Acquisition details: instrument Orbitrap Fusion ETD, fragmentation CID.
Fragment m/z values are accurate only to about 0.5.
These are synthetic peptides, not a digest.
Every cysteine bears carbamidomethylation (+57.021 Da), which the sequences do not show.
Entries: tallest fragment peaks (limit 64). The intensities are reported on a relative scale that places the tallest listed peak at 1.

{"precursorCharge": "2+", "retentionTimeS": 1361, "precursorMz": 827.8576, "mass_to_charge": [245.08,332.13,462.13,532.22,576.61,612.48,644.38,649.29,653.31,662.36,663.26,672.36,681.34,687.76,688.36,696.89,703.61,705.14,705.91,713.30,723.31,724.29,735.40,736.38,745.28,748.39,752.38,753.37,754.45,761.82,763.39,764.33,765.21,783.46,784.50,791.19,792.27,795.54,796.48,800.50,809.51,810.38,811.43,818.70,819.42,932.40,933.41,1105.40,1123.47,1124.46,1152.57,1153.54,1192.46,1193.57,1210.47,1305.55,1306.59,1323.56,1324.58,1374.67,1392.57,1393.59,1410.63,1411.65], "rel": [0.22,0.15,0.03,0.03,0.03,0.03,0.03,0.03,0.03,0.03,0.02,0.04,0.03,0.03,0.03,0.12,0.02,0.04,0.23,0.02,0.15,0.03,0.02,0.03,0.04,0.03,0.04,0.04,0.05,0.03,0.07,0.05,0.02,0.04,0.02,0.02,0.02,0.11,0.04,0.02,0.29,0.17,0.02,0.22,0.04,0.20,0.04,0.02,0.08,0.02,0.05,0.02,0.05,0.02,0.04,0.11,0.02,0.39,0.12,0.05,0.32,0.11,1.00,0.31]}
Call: EEHPTEPSSESLSPE (confidence 99%)
Modifications: none
Molecular formula: C68H103N17O31
Precursor mass error: +0.0 ppm
Explained intensity: 71%
Neutral mass: 1653.701 Da
Cleavage: one end was not made by the enzyme
Stretches of unproven order: E2-E6, P7-S8, S9-E10, P14-E15
Annotated peaks:
245.08: y2
332.13: y3
532.22: y5
748.39: y7
932.40: y9
763.39: y14^2
723.31: b6
1123.47: b10
1210.47: b11
1323.56: b12
1410.63: b13
705.91: b13^2
1105.40: b10-H2O
1192.46: b11-H2O
1305.55: b12-H2O
1392.57: b13-H2O
696.89: b13-H2O^2
818.70: precursor-H2O^2
724.29: b6 iso1
933.41: y9 iso1
1124.46: b10 iso1
1193.57: b11-H2O iso1
1306.59: b12-H2O iso1
1324.58: b12 iso1
1393.59: b13-H2O iso1
1411.65: b13 iso1